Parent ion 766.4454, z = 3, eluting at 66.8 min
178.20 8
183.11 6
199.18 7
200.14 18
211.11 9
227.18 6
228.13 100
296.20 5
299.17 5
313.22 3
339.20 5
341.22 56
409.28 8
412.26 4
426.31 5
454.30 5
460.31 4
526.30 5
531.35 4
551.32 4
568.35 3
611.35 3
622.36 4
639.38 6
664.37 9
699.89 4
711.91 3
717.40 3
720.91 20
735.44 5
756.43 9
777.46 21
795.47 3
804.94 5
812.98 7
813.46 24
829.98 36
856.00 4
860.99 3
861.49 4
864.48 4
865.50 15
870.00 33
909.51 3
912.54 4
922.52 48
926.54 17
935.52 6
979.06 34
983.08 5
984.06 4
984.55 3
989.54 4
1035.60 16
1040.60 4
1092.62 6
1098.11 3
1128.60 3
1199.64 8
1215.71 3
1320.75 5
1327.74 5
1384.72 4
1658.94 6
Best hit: INIINAPLQGSKIAEGFAKIIS
Match confidence: 0.99
Mods: none
Mass error: -0.5 ppm
Matched intensity: 63%
Source protein: Uncharacterized protein (LOC112291799, A0A2K1JIX3)
Protein positions: 52-73
Protein's organism: Physcomitrium patens
Observed mass: 2296.314 Da
Order not shown by the fragments: P7-Q9, G10-I13, G16-F17, K19-S22
Peak labels:
228.13 → b2
341.22 → b3
922.52 → y18++
829.98 → y16++
979.06 → y19++
200.14 → a2
1035.60 → y20++
865.50 → y17++
211.11 → b2-NH3
199.18 → internal II-CO
935.52 → y9
1092.62 → y21++
1658.94 → y16
227.18 → internal II
639.38 → b6
454.30 → b4
339.20 → internal PLQ
299.17 → internal INA
1320.75 → y13
426.31 → a4
735.44 → y7
864.48 → y8
460.31 → y4
412.26 → internal IINA
622.36 → b6-NH3
531.35 → y5
551.32 → b5-NH3
313.22 → a3
611.35 → internal PLQGSK
568.35 → b5

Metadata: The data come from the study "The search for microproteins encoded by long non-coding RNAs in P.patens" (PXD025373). The sample was sourced from Physcomitrium patens. Endogenous peptide extraction as described previously; LC-MS/MS on a Q Exactive HF. Experimental condition: material: gametophore; extract: endogenous peptides. Note that the peptides were measured with no protease digestion. Data were collected with HCD fragmentation on Q Exactive HF.